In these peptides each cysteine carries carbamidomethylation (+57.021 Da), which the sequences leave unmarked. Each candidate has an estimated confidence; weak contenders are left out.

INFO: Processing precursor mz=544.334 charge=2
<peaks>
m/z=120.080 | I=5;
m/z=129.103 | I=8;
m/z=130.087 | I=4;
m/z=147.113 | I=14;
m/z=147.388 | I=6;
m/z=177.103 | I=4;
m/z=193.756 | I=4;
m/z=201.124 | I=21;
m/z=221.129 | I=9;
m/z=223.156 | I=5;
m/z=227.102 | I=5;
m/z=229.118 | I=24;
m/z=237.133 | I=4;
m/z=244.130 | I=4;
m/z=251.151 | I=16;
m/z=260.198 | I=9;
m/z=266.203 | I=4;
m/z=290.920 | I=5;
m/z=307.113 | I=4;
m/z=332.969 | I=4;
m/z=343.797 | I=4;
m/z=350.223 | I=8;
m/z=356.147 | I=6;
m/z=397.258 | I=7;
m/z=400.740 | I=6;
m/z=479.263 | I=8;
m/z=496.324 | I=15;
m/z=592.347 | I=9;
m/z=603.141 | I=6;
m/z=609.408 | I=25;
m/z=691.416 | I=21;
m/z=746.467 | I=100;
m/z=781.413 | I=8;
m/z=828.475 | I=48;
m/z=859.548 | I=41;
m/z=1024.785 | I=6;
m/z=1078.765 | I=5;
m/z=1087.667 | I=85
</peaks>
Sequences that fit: {"DLIHLVHLK": "very strong"}
Chemical formula: C51H86N14O12; Monoisotopic mass: 1086.6550 Da; Precursor neutral mass: 1086.653 Da; Cleavage: one end was not made by the enzyme; Residues the ladder does not order: D1-L2
What each peak is:
<peaks>
m/z=120.080 | I=5 | assignment=?;
m/z=129.103 | I=8 | assignment=y(1)-H2O+;
m/z=130.087 | I=4 | assignment=y(1)-NH3+;
m/z=147.113 | I=14 | assignment=y(1)+;
m/z=147.388 | I=6 | assignment=?;
m/z=177.103 | I=4 | assignment=?;
m/z=193.756 | I=4 | assignment=?;
m/z=201.124 | I=21 | assignment=a(2)+;
m/z=221.129 | I=9 | assignment=?;
m/z=223.156 | I=5 | assignment=int(IH-CO);
m/z=227.102 | I=5 | assignment=?;
m/z=229.118 | I=24 | assignment=b(2)+;
m/z=237.133 | I=4 | assignment=int(VH);
m/z=244.130 | I=4 | assignment=?;
m/z=251.151 | I=16 | assignment=int(IH);
m/z=260.198 | I=9 | assignment=y(2)+;
m/z=266.203 | I=4 | assignment=?;
m/z=290.920 | I=5 | assignment=?;
m/z=307.113 | I=4 | assignment=?;
m/z=332.969 | I=4 | assignment=?;
m/z=343.797 | I=4 | assignment=?;
m/z=350.223 | I=8 | assignment=?;
m/z=356.147 | I=6 | assignment=?;
m/z=397.258 | I=7 | assignment=y(3)+;
m/z=400.740 | I=6 | assignment=?;
m/z=479.263 | I=8 | assignment=b(4)+;
m/z=496.324 | I=15 | assignment=y(4)+;
m/z=592.347 | I=9 | assignment=b(5)+;
m/z=603.141 | I=6 | assignment=?;
m/z=609.408 | I=25 | assignment=y(5)+;
m/z=691.416 | I=21 | assignment=b(6)+;
m/z=746.467 | I=100 | assignment=y(6)+;
m/z=781.413 | I=8 | assignment=?;
m/z=828.475 | I=48 | assignment=b(7)+;
m/z=859.548 | I=41 | assignment=y(7)+;
m/z=1024.785 | I=6 | assignment=?;
m/z=1078.765 | I=5 | assignment=?;
m/z=1087.667 | I=85 | assignment=precursor+
</peaks>

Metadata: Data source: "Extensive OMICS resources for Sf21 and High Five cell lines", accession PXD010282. Species listed for the study: Spodoptera frugiperda and Trichoplusia ni. Recorded for this sample: strain: High Five; material: cells; extract: tryptic peptides, high pH reversed-phase prefractionated; method: MaxQuant Andromeda peak list, HCD FTMS. The digestion used trypsin. Note that fragments of known charge are reported as if singly charged.